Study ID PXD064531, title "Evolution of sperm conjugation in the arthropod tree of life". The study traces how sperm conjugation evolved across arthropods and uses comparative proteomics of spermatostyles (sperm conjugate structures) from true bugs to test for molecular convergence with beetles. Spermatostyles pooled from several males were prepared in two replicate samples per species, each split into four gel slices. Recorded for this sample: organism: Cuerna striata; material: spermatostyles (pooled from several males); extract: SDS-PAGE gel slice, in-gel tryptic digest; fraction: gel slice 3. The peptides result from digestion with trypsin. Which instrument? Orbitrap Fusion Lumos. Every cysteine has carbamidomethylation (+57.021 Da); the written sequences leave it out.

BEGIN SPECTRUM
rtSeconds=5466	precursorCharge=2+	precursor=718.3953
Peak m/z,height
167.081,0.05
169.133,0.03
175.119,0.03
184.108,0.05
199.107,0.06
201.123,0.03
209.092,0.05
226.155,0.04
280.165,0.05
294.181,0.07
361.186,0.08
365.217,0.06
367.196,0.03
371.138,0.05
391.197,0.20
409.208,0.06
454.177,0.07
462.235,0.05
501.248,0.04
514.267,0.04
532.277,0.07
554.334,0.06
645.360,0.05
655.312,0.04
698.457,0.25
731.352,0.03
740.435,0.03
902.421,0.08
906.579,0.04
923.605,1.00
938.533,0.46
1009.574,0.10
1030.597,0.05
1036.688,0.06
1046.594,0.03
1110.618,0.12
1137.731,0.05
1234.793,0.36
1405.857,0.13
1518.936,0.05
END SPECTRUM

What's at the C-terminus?
K = lysine.

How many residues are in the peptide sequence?
The peptide is 13 residues long.

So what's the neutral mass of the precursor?
Neutral mass: 1434.776 Da; formula: (m/z − 1.00728) × 2.

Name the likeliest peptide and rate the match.
  EPVTAPTSVFIFK	0.99

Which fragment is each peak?
199.107 = a2, 209.092 = b2-H2O, 294.181 = y2, 409.208 = b4-H2O, 532.277 = int PTSVF, 554.334 = y4, 645.360 = y12-NH3(2+), 740.435 = y6, 938.533 = y8, 1009.574 = y9, 1110.618 = y10
Probable second peptide in the scan: QMQTFLGNPTIPKPSIILR, 3+, precursor 718.74. Ions: 175.119 = y1, 698.457 = y6, 923.605 = y8, 1036.688 = y9, 1137.731 = y10, 1234.793 = y11, 1405.857 = y13, 1518.936 = y14